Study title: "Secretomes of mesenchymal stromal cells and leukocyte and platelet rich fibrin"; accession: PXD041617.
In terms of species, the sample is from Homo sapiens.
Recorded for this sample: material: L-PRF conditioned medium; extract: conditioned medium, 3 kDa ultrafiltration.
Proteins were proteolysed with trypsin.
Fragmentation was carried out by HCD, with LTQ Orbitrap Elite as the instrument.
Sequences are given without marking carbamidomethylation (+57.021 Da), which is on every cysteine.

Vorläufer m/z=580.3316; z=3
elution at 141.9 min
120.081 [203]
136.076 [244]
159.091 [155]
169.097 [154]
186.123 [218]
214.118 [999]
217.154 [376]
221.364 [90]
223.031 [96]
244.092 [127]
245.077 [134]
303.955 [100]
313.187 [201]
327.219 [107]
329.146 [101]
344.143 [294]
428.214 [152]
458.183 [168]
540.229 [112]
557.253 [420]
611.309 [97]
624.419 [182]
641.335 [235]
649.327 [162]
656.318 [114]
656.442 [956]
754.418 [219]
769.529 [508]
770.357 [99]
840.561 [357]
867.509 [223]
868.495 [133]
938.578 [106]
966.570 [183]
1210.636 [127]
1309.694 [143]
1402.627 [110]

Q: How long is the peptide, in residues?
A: 17 residues.

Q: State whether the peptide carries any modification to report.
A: No modifications to list.

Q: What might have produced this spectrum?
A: VNVDEVGGEALGRLLVV - firm

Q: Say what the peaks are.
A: a2 186.123; b2 214.118; y2 217.154; GGE internal 244.092; DE internal 245.077; b3 313.187; NVD internal 329.146; VDE internal 344.143; b4 428.214; NVDE internal 458.183; b5-NH3 540.229; b5 557.253; b6 656.318; y6 656.442; y15-H2O++ 754.418; y7 769.529; b8 770.357; y8 840.561

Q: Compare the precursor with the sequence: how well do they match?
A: The theoretical m/z is 580.3281, which gives an error of +6.0 ppm.